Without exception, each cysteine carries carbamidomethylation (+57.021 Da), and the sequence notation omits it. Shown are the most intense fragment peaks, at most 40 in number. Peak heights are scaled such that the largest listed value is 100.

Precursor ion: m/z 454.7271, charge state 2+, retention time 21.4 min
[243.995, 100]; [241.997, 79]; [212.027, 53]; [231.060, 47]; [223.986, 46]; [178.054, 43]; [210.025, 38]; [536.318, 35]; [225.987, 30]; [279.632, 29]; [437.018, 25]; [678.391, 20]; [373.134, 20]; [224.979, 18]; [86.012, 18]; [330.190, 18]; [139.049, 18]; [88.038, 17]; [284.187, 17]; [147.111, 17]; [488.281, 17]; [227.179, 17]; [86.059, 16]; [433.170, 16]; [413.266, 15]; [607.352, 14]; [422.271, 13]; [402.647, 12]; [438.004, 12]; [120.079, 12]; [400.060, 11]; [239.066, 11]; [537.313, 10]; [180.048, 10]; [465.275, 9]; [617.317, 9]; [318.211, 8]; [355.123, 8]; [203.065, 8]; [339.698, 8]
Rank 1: DDAAAFK[Carbamyl]K
Confidence: fairly high, 85%
Formula: C39H61N11O14 | Calculated monoisotopic mass: 907.4399 Da | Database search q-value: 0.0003 | Taxon: Haloferax mediterranei | Neutral mass: 907.440 Da | Stretches of unproven order: none
What each peak is: 88.038: a1, 120.079: imm F, 147.111: y1, 203.065: a2, 231.060: b2, 318.211: y2, 339.698: y6²⁺, 355.123: b4-H2O, 373.134: b4, 465.275: y3, 536.318: y4, 607.352: y5, 678.391: y6

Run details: The sample is from Haloferax mediterranei ATCC 33500. Recorded for this sample: strain: R-4 (ATCC 33500); material: membrane fraction (detergent micelles); genotype: wild type; treatment: anaerobic with 50 mM nitrate (denitrifying); time: 6 days anaerobic incubation; medium: 20% salt water with 0.5% yeast extract; extract: Triton X-100 solubilised membrane proteins; method: reversed-phase peptide LC, positive ESI QTOF, Auto MS/MS. Protein digestion was performed with trypsin. The spectra were recorded with CID fragmentation.